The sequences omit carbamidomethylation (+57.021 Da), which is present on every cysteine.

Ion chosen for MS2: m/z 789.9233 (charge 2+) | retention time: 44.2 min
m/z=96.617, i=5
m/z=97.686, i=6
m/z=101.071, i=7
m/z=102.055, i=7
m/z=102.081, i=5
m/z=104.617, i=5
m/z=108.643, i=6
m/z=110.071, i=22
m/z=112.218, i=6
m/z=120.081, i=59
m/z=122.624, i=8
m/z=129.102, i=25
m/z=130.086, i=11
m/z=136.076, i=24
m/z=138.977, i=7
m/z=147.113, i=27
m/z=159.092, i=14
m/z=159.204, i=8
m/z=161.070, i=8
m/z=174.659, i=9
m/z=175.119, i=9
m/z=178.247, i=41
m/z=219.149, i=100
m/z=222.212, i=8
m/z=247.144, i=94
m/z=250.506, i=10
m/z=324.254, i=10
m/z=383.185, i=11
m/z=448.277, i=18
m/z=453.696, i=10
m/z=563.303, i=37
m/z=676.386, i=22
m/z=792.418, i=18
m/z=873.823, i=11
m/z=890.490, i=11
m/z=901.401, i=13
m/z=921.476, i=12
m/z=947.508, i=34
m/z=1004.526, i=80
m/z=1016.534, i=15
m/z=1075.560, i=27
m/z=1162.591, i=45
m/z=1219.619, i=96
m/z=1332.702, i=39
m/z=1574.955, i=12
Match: FVIGSAGGVDIDSTLK (prob. 99%)
PTMs: none | Formula: C70H115N17O24 | Precursor error: +1.2 ppm | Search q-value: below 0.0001 | Stretches of unproven order: F1-V2, V9-D10, S13-L15
Annotated peaks: {"immonium F": 120.081, "y1-H2O+": 129.102, "y1-NH3+": 130.086, "y1+": 147.113, "a2+": 219.149, "b2+": 247.144, "y4+": 448.277, "y5+": 563.303, "y6+": 676.386, "y8+": 890.490, "y9+": 947.508, "y10+": 1004.526, "b11+": 1016.534, "y11+": 1075.560, "y12+": 1162.591, "y13+": 1219.619, "y14+": 1332.702}

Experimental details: Material from Prevotella intermedia ATCC 25611 = DSM 20706 was analysed. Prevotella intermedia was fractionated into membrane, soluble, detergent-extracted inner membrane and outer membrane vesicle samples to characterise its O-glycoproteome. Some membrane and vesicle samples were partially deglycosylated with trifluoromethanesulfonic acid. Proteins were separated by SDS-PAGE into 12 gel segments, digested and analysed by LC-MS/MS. Sample conditions: strain: ATCC 25611. Enzyme: trypsin. Spectrometer: Orbitrap Fusion Lumos.